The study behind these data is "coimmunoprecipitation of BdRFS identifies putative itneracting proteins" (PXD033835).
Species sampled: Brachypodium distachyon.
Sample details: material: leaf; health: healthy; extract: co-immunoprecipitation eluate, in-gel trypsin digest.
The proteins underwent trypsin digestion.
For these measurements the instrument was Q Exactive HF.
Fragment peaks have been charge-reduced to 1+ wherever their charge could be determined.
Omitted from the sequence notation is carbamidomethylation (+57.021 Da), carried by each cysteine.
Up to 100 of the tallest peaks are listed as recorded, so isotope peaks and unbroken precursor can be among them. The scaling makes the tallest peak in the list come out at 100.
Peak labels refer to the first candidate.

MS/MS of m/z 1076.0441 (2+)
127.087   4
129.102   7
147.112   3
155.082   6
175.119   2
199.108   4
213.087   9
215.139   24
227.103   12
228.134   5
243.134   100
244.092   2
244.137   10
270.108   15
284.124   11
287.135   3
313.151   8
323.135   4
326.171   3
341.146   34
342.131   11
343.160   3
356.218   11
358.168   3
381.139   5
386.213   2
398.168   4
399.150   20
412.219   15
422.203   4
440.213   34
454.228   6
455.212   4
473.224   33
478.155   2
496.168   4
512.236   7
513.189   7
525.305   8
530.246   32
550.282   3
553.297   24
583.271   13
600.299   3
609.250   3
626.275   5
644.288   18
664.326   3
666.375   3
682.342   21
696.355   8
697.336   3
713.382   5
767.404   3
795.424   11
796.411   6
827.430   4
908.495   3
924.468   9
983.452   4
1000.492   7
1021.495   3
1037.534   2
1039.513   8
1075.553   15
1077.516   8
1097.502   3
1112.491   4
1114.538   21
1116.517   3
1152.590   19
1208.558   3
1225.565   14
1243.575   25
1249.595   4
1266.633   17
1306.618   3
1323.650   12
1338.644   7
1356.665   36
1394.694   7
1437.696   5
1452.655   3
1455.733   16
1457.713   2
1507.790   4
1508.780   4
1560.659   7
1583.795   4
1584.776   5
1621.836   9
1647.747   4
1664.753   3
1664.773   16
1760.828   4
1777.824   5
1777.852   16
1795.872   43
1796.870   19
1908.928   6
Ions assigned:
| m/z | ion |
|---|---|
| 473.224 | y4 |
| 530.246 | y5 |
| 644.288 | y6 |
| 1000.492 | y9 |
| 1114.538 | y10 |
| 1243.575 | y11 |
| 1356.665 | y12 |
| 1455.733 | y13 |
| 1583.795 | y15 |
| 1795.872 | y17 |
| 243.134 | b2 |
| 356.218 | b3 |
| 696.355 | b7 |
| 795.424 | b8 |
| 1507.790 | b14 |
| 1621.836 | b15 |
| 455.212 | y4-H2O |
| 512.236 | y5-H2O |
| 626.275 | y6-H2O |
| 1097.502 | y10-NH3 |
| 1225.565 | y11-H2O |
| 1338.644 | y12-H2O |
| 1777.852 | y17-H2O |
| 550.282 | b5-H2O |
| 215.139 | a2 |
| 127.087 | internal-GP-CO |
| 155.082 | internal-GP |
| 199.108 | internal-PE-CO |
| 213.087 | internal-PD |
| 227.103 | internal-PE |
| 228.134 | internal-IN |
| 244.092 | internal-EN |
| 270.108 | internal-PDG |
| 284.124 | internal-GPE |
| 326.171 | internal-IPD |
| 341.146 | internal-PDGA |
| 342.131 | internal-PED |
| 343.160 | internal-DIN |
| 398.168 | internal-NGPE |
| 399.150 | internal-GPED |
| 440.213 | internal-PDGAV |
| 553.297 | internal-PDGAVL |
| 244.137 | b2 M+1 |
| 1796.870 | y17 M+1 |
Peptide matches: {"LEIPDGAVLENKDINGPEDL": "almost certain, 99%"}
PTMs: none | Elemental formula: C93H151N23O35 | Theoretical neutral mass: 2150.0743 Da | Mass error: -0.3 ppm | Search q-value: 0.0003 | Precursor neutral mass: 2150.074 Da